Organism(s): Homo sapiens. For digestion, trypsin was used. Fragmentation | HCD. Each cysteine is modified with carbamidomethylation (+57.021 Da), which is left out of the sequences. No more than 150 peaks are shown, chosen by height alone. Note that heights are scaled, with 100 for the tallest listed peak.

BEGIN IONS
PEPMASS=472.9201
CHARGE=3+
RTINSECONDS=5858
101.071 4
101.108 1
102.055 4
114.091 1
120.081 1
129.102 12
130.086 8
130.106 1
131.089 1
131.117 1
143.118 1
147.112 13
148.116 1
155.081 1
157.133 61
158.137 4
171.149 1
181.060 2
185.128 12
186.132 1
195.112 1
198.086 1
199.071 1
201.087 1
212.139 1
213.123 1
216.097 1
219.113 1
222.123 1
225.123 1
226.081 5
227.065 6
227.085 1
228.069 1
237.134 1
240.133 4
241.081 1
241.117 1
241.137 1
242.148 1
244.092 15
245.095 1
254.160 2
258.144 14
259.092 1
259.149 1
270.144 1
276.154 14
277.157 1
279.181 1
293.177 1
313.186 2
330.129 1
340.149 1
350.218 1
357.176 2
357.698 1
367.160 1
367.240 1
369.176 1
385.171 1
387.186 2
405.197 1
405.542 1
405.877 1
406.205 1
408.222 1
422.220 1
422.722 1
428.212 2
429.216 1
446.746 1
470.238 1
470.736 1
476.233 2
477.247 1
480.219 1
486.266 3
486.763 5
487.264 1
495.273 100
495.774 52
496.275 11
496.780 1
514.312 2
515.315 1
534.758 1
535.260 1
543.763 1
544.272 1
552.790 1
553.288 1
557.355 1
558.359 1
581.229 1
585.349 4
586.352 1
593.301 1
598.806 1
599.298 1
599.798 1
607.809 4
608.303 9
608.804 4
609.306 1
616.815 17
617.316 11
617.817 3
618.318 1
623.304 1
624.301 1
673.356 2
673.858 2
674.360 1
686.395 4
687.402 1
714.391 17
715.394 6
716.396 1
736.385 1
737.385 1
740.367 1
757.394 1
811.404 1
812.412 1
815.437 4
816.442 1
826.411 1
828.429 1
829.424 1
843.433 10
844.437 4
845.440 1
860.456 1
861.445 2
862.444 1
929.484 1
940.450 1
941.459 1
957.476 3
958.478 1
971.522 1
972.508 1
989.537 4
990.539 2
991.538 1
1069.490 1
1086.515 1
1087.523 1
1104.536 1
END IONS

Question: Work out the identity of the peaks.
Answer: 147.112: y1 | 276.154: y2 | 405.197: y3 | 476.233: y4 | 623.304: y5 | 736.385: y6 | 446.746: y7^2 | 989.537: y8 | 495.273: y8^2 | 552.790: y9^2 | 616.815: y10^2 | 673.356: y11^2 | 185.128: b2 | 313.186: b3 | 428.212: b4 | 129.102: y1-H2O | 130.086: y1-NH3 | 258.144: y2-H2O | 387.186: y3-H2O | 971.522: y8-H2O | 972.508: y8-NH3 | 486.266: y8-H2O^2 | 486.763: y8-NH3^2 | 544.272: y9-NH3^2 | 607.809: y10-H2O^2 | 608.303: y10-NH3^2 | 157.133: a2 | 201.087: int AE | 216.097: int QD-CO | 219.113: int FA | 241.081: int EE-H2O | 242.148: int IQ | 244.092: int QD | 254.160: int PR | 259.092: int EE | 330.129: int AEE | 357.176: int IQD | 514.312: int PRLF | 585.349: int PRLFA | 714.391: int PRLFAE | 101.071: immonium Q | 101.108: immonium K | 102.055: immonium E | 120.081: immonium F | 130.106: y1-H2O 13C | 131.089: y1-NH3 13C | 148.116: y1 13C | 158.137: a2 13C | 186.132: b2 13C | 245.095: int QD 13C | 259.149: y2-H2O 13C | 277.157: y2 13C | 429.216: b4 13C | 487.264: y8-NH3^2 13C | 495.774: y8^2 13C | 496.275: y8^2 13C2 | 496.780: y8^2 13C3 | 515.315: int PRLF 13C | 553.288: y9^2 13C | 586.352: int PRLFA 13C | 608.804: y10-NH3^2 13C | 609.306: y10-NH3^2 13C2 | 617.316: y10^2 13C | 617.817: y10^2 13C2 | 618.318: y10^2 13C3 | 624.301: y5 13C | 673.858: y11^2 13C | 674.360: y11^2 13C2 | 715.394: int PRLFAE 13C | 716.396: int PRLFAE 13C2 | 737.385: y6 13C | 990.539: y8 13C | 991.538: y8 13C2

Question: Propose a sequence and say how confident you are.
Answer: {"AIQDPRLFAEEK": "high"}